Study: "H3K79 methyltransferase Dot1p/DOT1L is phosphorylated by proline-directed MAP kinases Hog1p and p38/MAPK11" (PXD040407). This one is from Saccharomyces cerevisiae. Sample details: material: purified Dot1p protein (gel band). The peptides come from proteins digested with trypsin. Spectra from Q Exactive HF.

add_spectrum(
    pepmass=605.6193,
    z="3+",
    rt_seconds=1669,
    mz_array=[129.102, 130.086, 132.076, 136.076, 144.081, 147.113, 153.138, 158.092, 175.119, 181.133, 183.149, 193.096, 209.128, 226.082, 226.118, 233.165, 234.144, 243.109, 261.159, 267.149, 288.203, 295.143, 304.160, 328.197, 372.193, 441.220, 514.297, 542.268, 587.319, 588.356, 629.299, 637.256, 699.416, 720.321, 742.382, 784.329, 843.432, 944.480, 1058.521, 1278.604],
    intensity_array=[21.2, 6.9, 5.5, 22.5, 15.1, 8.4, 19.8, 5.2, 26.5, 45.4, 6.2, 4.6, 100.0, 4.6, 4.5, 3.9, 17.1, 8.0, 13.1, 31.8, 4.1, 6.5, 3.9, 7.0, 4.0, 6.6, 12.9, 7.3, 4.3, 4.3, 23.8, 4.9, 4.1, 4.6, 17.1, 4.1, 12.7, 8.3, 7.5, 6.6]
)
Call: FFNQGYNTTLSTHER (confidence 0.99)
Modified residues: none; Elemental formula: C80H115N23O26; Monoisotopic mass: 1813.8384 Da
Matched peaks:
175.119 → y1
304.160 → y2
441.220 → y3
542.268 → y4
629.299 → y5
742.382 → y6
843.432 → y7
944.480 → y8
1058.521 → y9
1278.604 → y11
295.143 → b2
158.092 → y1-NH3
267.149 → a2
136.076 → Y immonium